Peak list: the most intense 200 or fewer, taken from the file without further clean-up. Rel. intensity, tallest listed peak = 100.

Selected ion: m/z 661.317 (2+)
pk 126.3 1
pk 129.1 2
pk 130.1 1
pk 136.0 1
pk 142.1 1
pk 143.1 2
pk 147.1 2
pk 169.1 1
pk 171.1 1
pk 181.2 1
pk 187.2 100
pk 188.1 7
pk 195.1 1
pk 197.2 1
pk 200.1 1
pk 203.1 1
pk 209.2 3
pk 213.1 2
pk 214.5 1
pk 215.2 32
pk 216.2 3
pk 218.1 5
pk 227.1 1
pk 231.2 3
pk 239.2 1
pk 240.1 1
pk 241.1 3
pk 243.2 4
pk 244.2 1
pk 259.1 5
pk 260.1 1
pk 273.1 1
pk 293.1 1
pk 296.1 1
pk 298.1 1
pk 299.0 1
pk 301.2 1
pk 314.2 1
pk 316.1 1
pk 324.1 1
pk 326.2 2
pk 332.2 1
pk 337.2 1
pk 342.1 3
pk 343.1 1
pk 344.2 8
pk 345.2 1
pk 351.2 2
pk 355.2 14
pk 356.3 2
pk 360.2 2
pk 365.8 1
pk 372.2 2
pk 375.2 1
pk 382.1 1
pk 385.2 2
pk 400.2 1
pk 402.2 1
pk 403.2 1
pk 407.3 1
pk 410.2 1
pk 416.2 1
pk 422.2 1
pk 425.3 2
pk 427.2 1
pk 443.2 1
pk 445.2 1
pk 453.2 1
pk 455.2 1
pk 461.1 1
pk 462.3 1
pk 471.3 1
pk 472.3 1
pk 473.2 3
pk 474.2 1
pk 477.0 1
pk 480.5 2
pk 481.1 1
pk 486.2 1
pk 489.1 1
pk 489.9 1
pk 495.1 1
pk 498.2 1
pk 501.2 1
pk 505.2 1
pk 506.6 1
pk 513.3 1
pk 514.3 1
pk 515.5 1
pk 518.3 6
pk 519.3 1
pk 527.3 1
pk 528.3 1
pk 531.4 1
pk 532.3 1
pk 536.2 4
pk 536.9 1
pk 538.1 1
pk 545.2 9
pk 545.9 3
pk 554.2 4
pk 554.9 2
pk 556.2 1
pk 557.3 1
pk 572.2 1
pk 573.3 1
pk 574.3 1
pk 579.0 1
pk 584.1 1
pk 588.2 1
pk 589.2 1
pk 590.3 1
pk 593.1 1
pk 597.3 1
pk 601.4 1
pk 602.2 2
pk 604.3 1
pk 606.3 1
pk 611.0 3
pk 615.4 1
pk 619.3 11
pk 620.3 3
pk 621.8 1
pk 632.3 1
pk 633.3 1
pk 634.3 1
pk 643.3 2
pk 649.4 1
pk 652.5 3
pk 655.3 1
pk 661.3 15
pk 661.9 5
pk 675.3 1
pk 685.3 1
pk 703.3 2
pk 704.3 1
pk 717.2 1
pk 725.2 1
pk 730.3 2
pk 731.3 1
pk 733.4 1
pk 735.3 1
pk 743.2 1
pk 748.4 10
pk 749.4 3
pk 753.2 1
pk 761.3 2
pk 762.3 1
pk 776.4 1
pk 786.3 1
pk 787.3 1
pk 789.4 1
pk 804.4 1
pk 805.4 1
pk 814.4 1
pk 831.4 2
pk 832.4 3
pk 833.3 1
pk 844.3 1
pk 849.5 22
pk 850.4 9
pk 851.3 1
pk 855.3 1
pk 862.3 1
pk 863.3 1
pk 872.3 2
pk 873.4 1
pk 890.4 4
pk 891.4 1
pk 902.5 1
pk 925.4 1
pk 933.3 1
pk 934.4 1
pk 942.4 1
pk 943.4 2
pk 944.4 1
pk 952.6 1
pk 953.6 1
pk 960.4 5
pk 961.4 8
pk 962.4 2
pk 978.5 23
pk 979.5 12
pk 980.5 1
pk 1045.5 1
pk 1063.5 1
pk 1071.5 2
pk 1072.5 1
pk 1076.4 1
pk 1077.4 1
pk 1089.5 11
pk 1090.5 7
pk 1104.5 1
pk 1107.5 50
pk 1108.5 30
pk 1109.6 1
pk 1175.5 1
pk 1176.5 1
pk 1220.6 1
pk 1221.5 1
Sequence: TLEETETYHAK (very strong)
Formula: C57H88N14O22
Theoretical neutral mass: 1320.6198 Da
Share of listed intensity explained: 68%
Backbone bonds with an ion: 10 of 10
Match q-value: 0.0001
Taxon: Homo sapiens
Fragment annotation: y_1-H2O at 129.1, y_1 at 147.1, a_2 at 187.2, b_2 at 215.2, y_2 at 218.1, b_3 at 344.2, y_3 at 355.2, y_3 iso1 at 356.3, y_7(2+) at 425.3, b_4 at 473.2, b_4 iso1 at 474.2, y_4 at 518.3, y_4 iso1 at 519.3, y_9-H2O(2+) at 545.2, y_9(2+) at 554.2, y_10(2+) at 611.0, y_5 at 619.3, y_5 iso1 at 620.3, p-H2O(2+) at 652.5, b_6 at 703.3, b_6 iso1 at 704.3, y_6-H2O at 730.3, y_6-H2O iso1 at 731.3, y_6 at 748.4, y_6 iso1 at 749.4, y_7-NH3 at 832.4, y_7-NH3 iso1 at 833.3, y_7 at 849.5, y_7 iso1 at 850.4, y_8-H2O at 960.4, y_8-NH3 at 961.4, y_8-NH3 iso1 at 962.4, y_8 at 978.5, y_8 iso1 at 979.5, y_9-H2O at 1089.5, y_9 at 1107.5, y_9 iso1 at 1108.5

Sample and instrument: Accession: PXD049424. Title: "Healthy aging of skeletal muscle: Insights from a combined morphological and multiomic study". The sample under study is from Homo sapiens. The digest was prepared with trypsin. Tandem mass spectra were obtained on Orbitrap Fusion Lumos by means of HCD fragmentation. Fragments were measured at unit resolution, so match them within 0.5 m/z.